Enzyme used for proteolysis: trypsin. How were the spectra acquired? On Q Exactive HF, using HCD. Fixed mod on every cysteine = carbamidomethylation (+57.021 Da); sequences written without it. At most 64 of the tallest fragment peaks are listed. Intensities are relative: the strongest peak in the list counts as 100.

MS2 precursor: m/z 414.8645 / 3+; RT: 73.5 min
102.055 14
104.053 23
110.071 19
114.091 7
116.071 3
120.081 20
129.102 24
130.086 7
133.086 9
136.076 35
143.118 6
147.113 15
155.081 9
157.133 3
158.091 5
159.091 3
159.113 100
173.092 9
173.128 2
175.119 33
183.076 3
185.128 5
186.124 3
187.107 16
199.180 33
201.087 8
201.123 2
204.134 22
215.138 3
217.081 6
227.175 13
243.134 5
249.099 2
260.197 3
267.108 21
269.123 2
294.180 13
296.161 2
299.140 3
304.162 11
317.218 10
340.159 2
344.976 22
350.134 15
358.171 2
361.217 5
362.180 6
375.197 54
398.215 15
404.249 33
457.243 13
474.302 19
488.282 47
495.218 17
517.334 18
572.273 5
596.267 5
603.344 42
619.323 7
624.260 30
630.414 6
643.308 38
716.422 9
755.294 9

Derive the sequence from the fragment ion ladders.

Precursor m/z 414.8645, charge 3+, neutral mass 1241.572 Da.

From a start of water plus a proton (19.018), the y ions read from the C-terminal end:
y1 175.119: +156.101 = R
y2 304.162: +129.043 = E
y3 375.197: +71.035 = A
y4 488.282: +113.085 = L/I
y5 619.323: +131.041 = M
Gap from the last y ion to MH+: 623.26 = an unread stretch

Start at 1.007 (a proton) and follow the b series from the N-terminus:
b2 267.108: +266.101 = tentatively E + H, order unknown
b4 495.218: +228.110 = tentatively D + L/I, or E + V, or M + P, order unknown
b5 624.260: +129.042 = E
b6 755.294: +131.034 = M

Reading, N- to C-terminus: [266.101 Da][228.110 Da]EMLAER (unresolved stretches are given as masses). I and L are not distinguished.

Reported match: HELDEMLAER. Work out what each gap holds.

HE accounts for the 266.101 gap (calc. 266.102).
LD accounts for the 228.110 gap (calc. 228.111).
The whole peptide comes to 1241.571 Da, against 1241.572 measured.

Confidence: 99%
Fragment assignments: y1 at 175.119, y2 at 304.162, y3 at 375.197, y4 at 488.282, y5 at 619.323, b2 at 267.108, b4 at 495.218, b5 at 624.260, b6 at 755.294, y1-NH3 at 158.091, y3-NH3 at 358.171, b2-H2O at 249.099, b3-H2O at 362.180, a5 at 596.267, E immonium at 102.055, M immonium at 104.053, H immonium at 110.071